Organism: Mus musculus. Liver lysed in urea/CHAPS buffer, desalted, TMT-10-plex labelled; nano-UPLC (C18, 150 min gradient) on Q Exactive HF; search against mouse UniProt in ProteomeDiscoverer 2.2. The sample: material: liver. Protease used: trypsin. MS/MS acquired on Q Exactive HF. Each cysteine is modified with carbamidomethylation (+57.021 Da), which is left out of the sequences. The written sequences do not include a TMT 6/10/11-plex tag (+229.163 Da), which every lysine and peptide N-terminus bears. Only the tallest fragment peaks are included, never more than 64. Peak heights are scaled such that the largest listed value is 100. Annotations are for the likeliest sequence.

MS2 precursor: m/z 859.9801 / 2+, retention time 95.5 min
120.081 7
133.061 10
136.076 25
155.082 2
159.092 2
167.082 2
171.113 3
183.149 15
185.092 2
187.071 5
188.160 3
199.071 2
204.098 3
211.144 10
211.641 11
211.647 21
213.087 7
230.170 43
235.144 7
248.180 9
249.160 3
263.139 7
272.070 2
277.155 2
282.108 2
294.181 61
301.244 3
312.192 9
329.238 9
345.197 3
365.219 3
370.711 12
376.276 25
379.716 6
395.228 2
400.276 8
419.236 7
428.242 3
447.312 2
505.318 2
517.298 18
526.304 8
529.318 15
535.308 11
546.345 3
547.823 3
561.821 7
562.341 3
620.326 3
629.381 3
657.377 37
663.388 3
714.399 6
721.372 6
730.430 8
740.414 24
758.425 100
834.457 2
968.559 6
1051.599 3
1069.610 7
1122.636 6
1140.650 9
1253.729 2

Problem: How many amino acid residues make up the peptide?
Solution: The peptide is 14 residues long.

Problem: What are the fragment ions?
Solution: 133.061 y1; 204.098 y2; 329.238 b1; 400.276 b2; 529.318 b3; 657.377 b4; 758.425 b5; 968.559 b7; 1069.610 b8; 1140.650 b9; 1253.729 b10; 187.071 y2-NH3; 740.414 b5-H2O; 1051.599 b8-H2O; 1122.636 b9-H2O; 301.244 a1; 629.381 a4; 730.430 a5; 171.113 VA internal; 183.149 PL-CO internal; 211.144 PL internal; 235.144 YV-CO internal; 249.160 LY-CO internal; 263.139 YV internal; 277.155 LY internal; 294.181 TPL-H2O internal; 312.192 TPL internal; 136.076 Imm-Y; 230.170 cleaved tag

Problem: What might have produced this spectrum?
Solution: VAEQTPLTALYVAN
Probability correct: 0.99

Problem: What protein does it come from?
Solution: Aldehyde dehydrogenase, mitochondrial (Aldh2, P47738), residues 212 to 225.